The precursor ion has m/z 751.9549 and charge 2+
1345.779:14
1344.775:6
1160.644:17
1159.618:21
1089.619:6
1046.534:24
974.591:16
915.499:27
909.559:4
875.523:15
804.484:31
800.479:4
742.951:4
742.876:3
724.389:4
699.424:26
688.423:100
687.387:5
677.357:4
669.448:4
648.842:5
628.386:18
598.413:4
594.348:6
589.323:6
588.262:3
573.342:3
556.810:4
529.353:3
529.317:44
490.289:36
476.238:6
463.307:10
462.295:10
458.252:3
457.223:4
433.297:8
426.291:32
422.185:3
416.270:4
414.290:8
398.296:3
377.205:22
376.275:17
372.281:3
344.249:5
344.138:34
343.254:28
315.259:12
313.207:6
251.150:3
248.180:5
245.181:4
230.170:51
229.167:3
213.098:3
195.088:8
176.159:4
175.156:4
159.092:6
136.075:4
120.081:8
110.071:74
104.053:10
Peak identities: y1 +K(tmt) at 376.275; y2 +S at 463.307; y3 +M at 594.348; y5 +PL at 804.484; y6 +A at 875.523; y7 +V at 974.591; y8 +D at 1089.619; y9 +A at 1160.644; b1 +(tmt)-I at 343.254; b2 +A at 414.290; b3 +D at 529.317; b4 +V at 628.386; b5 +A at 699.424; b7 +PL at 909.559; a1 at 315.259; prec-H2O 2+ at 742.951; imm. M at 104.053; tag ion at 230.170
Potential peptides:
- (tmt)-IADVAPLMSK(tmt)	99%
Intensity explained: 37%
Cleavages seen: 8 of 9
Measured neutral mass: 1501.895 Da

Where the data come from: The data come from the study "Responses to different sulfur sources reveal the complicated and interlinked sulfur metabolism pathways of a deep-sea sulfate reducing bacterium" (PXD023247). The sample was prepared from Oceanidesulfovibrio marinus. Sample conditions: run type: fraction series; strain: CS1; material: cells. Digest: trypsin. The mass spectrometer used was Q Exactive Plus, with HCD as the fragmentation method.